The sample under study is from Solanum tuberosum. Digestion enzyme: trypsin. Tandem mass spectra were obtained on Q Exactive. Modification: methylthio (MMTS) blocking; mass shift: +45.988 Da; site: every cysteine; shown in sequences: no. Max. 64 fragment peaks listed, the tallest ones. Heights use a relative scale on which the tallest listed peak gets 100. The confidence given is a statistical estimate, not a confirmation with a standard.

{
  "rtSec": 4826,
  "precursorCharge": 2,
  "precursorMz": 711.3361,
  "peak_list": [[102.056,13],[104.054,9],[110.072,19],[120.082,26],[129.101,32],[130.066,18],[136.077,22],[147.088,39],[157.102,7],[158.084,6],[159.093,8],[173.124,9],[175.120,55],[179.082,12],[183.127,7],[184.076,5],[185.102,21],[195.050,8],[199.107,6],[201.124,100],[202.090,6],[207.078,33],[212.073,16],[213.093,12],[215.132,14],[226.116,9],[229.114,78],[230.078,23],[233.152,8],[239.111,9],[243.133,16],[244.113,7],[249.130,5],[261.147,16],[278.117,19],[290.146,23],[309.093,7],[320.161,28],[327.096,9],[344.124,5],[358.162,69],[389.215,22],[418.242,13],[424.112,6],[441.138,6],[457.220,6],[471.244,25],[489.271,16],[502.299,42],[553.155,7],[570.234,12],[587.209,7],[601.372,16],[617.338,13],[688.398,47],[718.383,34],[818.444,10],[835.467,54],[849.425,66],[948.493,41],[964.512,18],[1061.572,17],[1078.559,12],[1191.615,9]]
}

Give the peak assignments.
102.056 = immonium E, 120.082 = immonium F, 175.120 = y1, 230.078 = b2, 290.146 = y2, 327.096 = b3-17, 344.124 = b3, 389.215 = y3, 418.242 = y7^2, 441.138 = b4-17, 502.299 = y4, 587.209 = b5, 601.372 = y5, 688.398 = y6, 818.444 = y7-17, 835.467 = y7, 964.512 = y8, 1078.559 = y9

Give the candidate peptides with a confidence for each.
DNNNEFSVLVDR
How sure: 0.99
Close rivals: none
Further peaks fit a co-eluting peptide: DIELVMTQAGVSR, 2+, precursor 709.87. Ions: 358.162 = b3, 471.244 = b4, 617.338 = y6, 718.383 = y7, 849.425 = y8, 948.493 = y9